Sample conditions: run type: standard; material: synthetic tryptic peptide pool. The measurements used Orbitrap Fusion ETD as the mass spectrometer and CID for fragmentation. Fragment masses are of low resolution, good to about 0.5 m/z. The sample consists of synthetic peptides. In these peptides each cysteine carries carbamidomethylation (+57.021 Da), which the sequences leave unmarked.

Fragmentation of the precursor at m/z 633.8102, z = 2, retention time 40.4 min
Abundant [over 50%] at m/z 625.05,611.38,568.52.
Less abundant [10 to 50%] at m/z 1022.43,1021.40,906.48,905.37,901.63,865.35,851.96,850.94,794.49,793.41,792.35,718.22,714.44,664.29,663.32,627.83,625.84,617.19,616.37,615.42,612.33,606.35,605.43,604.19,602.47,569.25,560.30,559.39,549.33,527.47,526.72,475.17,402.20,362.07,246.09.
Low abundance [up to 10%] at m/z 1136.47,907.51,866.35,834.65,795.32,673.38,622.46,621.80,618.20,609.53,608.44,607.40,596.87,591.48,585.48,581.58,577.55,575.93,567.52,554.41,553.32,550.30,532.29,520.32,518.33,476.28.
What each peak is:
246.09	y2
362.07	b3
402.20	y3
475.17	b4
526.72	y8++
532.29	y4-NH3
549.33	y4
550.30	y4 M+1
568.52	b9++
604.19	b5
625.05	precursor-H2O++
663.32	y5
664.29	y5 M+1
718.22	b6
792.35	y6
865.35	b7
866.35	b7 M+1
905.37	y7
1021.40	b8
1022.43	b8 M+1
Proposed sequence: DVM(+15.99)LENFRNL
Assignment confidence: 99%
Mods: oxidation on M3; Chemical formula: C54H87N15O18S; Error: -1.2 ppm; Matched intensity: 42%; Backbone bonds with an ion: 8 of 9; Measured neutral mass: 1265.606 Da; Peptide ends: one end was not made by the enzyme; Order not fixed by the main ion series: D1-V2